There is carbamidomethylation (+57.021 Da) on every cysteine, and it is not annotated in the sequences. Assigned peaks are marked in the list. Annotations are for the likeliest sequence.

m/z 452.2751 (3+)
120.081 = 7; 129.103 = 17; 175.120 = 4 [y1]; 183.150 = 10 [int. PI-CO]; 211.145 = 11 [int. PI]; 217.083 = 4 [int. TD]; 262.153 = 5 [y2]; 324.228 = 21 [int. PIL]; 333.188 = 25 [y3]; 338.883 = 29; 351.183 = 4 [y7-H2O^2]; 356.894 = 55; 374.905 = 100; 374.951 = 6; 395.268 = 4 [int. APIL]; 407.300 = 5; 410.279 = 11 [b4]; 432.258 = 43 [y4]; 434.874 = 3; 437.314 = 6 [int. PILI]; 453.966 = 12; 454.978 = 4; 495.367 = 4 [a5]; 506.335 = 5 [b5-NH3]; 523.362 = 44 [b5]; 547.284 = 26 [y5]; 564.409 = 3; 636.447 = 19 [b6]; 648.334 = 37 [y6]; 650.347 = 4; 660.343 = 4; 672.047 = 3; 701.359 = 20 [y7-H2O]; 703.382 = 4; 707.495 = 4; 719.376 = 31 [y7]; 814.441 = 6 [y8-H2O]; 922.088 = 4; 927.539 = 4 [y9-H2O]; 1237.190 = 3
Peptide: KAPILIATDVASR
Match probability: 99%
Mass error: +4.0 ppm
Matched intensity: 56%
Neutral mass: 1353.803 Da
Order not shown by the fragments: K1-I4

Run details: In terms of species, the sample is from Homo sapiens. The technique used to fragment the peptides was HCD.